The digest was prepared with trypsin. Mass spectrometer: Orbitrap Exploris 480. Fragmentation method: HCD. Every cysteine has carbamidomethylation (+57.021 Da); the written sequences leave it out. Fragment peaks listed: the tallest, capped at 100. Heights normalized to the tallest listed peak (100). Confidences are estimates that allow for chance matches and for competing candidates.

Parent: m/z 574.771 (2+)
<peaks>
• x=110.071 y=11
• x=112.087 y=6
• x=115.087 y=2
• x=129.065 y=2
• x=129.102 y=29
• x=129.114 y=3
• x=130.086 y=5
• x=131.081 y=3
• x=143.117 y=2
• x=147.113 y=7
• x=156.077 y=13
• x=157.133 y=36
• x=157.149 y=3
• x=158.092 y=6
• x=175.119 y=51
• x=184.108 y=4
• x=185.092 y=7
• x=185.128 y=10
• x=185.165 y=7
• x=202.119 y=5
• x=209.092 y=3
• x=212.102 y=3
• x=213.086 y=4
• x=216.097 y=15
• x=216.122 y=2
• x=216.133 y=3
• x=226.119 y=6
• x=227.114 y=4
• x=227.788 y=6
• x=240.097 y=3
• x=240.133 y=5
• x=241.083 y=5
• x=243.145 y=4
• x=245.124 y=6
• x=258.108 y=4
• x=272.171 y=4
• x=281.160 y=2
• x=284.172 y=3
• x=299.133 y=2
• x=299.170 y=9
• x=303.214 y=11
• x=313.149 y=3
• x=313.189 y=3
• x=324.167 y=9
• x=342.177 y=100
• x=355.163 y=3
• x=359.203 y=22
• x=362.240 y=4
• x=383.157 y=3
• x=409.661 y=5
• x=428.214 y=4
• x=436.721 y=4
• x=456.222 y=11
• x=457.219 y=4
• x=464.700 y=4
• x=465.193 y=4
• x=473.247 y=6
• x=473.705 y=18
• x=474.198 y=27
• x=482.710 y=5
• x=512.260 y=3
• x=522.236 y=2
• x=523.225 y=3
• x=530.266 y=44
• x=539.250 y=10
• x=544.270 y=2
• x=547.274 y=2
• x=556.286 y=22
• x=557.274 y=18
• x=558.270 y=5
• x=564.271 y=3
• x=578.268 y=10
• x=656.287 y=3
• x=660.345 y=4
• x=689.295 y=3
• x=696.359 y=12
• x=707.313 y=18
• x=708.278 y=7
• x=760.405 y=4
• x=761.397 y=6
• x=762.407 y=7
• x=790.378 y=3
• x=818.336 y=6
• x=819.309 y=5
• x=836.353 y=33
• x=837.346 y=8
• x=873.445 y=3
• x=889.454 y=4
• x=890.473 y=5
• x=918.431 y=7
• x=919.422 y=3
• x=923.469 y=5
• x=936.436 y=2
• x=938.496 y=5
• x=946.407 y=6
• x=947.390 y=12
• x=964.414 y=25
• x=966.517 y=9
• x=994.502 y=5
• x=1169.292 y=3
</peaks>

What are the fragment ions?
y1 at 147.11; y2 at 303.21; y4 at 578.27; y5 at 707.31; y6 at 836.35; y7 at 964.41; y7(2+) at 482.71; y8(2+) at 539.25; b2 at 185.13; b3 at 313.19; y1-H2O at 129.10; y1-NH3 at 130.09; y5-H2O at 689.30; y6-H2O at 818.34; y7-H2O at 946.41; y7-NH3 at 947.39; y7-H2O(2+) at 473.71; y7-NH3(2+) at 474.20; a2 at 157.13; imm R-NH3 at 112.09; imm R at 129.11

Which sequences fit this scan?
ALQEECDRK
Confidence in the match: 99%